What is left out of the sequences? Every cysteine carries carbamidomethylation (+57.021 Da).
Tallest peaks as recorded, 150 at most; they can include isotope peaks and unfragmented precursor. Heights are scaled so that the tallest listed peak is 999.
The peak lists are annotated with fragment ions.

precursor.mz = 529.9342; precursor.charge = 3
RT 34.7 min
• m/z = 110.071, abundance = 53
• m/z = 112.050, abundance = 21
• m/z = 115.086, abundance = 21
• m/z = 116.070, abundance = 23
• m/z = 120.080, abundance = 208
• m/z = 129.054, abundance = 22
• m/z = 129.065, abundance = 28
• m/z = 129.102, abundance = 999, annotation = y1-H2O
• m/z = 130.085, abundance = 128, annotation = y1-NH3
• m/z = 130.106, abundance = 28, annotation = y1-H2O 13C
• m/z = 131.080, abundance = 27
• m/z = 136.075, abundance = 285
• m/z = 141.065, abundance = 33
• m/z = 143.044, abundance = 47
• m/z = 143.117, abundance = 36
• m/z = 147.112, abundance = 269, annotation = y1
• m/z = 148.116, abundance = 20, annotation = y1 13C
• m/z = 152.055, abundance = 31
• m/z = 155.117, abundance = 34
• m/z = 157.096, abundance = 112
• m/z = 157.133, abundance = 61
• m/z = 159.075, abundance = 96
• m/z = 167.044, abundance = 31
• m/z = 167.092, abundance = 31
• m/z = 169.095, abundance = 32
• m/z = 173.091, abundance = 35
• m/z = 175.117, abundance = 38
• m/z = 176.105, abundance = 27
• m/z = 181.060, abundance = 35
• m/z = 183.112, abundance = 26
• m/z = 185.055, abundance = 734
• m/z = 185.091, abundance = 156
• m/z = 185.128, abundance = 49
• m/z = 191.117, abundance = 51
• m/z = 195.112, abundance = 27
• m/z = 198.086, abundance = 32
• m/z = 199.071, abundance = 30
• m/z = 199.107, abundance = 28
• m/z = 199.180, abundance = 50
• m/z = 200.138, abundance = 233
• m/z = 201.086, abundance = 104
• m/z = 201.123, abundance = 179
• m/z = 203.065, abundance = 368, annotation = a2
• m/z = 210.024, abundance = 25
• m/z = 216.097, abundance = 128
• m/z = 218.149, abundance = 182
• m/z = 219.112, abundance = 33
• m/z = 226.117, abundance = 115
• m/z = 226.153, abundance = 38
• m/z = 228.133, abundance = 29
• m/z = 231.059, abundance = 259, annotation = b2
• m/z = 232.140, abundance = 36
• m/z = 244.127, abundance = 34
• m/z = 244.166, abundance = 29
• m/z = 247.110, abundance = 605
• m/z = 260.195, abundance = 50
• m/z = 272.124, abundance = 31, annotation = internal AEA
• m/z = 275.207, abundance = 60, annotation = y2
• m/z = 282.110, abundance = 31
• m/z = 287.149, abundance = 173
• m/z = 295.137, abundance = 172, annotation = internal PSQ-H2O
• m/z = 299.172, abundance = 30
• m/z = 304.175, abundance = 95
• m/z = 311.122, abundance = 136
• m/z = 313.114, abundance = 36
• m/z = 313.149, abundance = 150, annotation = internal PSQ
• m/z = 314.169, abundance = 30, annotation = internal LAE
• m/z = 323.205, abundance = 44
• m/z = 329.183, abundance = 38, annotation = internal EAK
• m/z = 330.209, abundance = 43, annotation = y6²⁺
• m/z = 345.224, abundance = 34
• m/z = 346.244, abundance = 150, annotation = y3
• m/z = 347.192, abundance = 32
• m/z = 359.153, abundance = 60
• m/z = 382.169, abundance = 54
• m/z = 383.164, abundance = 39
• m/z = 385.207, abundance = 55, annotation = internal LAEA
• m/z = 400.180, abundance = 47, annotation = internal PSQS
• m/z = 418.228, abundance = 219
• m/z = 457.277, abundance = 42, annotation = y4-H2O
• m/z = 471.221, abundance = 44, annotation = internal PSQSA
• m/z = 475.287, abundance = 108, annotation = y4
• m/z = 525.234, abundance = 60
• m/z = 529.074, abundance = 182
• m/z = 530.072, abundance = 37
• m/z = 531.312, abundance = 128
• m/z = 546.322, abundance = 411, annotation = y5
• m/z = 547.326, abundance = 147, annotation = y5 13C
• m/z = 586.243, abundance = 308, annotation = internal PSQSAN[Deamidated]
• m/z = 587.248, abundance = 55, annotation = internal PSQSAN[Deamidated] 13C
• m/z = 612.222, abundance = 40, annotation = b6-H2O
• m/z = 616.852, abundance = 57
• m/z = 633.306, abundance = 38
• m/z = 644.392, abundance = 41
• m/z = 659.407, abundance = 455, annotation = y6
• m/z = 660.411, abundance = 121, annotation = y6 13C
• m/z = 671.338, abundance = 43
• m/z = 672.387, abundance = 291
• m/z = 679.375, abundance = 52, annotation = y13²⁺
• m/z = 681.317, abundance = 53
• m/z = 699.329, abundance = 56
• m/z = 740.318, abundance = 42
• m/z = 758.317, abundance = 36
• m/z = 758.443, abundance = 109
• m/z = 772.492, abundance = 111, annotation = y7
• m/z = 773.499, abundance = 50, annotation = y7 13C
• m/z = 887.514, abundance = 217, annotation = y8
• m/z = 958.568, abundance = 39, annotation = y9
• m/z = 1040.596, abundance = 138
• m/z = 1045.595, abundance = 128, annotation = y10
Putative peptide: DDPSQSAN[Deamidated]LLAEAKK
Posterior probability: 99%
Modifications: deamidation on N8
Formula: C66H110N18O27
Precursor error: +1.3 ppm
Intensity explained: 44%
Bonds covered: 11 of 14
Protein: Immunoglobulin G-binding protein A (spa, P38507)
Taxon: Staphylococcus aureus
Measured neutral mass: 1586.781 Da
Order not fixed by the main ion series: P3-Q5

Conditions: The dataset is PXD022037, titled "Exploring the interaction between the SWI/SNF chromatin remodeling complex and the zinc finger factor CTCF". Sample species: Homo sapiens. Recorded for this sample: strain: WiT49; material: cell lysate immunoprecipitate; genotype: CTCF overexpression; treatment: anti-CTCF immunoprecipitation; lysate pretreatment: none. The enzyme used for digestion was trypsin. MS/MS on Q Exactive HF, fragmentation by HCD.